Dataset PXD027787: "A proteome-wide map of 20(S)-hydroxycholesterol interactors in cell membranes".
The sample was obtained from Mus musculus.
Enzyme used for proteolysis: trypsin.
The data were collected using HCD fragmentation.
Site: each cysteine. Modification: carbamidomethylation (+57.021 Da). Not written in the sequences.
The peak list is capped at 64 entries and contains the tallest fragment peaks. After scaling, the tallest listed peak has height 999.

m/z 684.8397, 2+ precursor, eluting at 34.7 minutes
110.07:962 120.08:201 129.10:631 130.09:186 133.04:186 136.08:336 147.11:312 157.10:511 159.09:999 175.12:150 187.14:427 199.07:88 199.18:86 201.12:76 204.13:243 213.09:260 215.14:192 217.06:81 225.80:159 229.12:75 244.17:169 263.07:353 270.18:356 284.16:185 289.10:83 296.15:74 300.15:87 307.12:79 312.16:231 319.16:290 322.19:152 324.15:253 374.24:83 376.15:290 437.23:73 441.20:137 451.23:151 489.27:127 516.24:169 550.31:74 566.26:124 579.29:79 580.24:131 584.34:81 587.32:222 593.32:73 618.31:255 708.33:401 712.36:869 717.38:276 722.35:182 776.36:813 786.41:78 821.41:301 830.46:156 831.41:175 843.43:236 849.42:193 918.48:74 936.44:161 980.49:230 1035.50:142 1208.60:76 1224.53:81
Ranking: {"[+43.0058]-LLWHPVM[+15.9949]NGDK": 0.85}
Modified residues: carbamylation on the N-terminus and oxidation on M7 | Formula: C61H93N17O17S | Precursor error: -0.6 ppm | Intensity explained: 45% | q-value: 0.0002 | Precursor neutral mass: 1367.665 Da
Ion assignments: Imm-H = 110.07, a1 = 129.10, y1-NH3 = 130.09, y1 = 147.11, b1 = 157.10, Imm-W = 159.09, b2 = 270.18, y3 = 319.16, int LWH = 437.23, y5-CH4SO = 516.24, y5 = 580.24, b4 = 593.32, y7-CH4SO = 712.36, y7 = 776.36, y8-CH4SO = 849.42, y9-CH4SO = 1035.50